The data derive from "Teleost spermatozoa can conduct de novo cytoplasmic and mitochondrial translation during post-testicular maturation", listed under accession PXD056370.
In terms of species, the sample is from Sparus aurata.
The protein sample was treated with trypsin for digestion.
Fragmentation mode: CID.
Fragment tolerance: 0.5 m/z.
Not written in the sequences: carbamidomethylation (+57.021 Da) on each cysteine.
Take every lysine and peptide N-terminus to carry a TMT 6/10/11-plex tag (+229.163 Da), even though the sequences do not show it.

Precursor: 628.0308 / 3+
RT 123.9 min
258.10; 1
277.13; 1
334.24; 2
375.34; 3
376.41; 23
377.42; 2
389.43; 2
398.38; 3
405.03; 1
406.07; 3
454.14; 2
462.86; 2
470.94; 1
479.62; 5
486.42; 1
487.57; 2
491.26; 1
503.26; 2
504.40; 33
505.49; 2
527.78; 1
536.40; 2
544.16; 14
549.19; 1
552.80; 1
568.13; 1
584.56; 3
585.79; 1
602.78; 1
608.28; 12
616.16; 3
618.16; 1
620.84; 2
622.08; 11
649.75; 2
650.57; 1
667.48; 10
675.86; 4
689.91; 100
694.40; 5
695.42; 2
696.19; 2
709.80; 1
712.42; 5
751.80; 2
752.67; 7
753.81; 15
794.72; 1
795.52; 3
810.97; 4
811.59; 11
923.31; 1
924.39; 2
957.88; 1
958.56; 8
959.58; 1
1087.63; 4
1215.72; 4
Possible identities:
  QIIQVFEQYQK [very strong, 99%]
Calculated monoisotopic mass: 1881.0766 Da; Intensity explained: 79%; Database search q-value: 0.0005; Protein match: Sperm-associated antigen 6 (SPAG6, A0A671WBP1); Position in protein: 5-15; Observed mass: 1881.071 Da
Peak assignments: 376.41 [y_1]; 504.40 [y_2]; 667.48 [y_3]; 795.52 [y_4]; 398.38 [y_4(2+)]; 462.86 [y_5(2+)]; 536.40 [y_6(2+)]; 584.56 [b_3]; 712.42 [b_4]; 811.59 [b_5]; 958.56 [b_6]; 1087.63 [b_7]; 544.16 [b_7(2+)]; 1215.72 [b_8]; 608.28 [b_8(2+)]; 689.91 [b_9(2+)]; 694.40 [b_4-H2O]; 753.81 [b_10(2+) or y_10-H2O(2+)]; 622.08 [precursor-H2O(3+)]; 377.42 [y_1 M+1]; 505.49 [y_2 M+1]; 959.58 [b_6 M+1]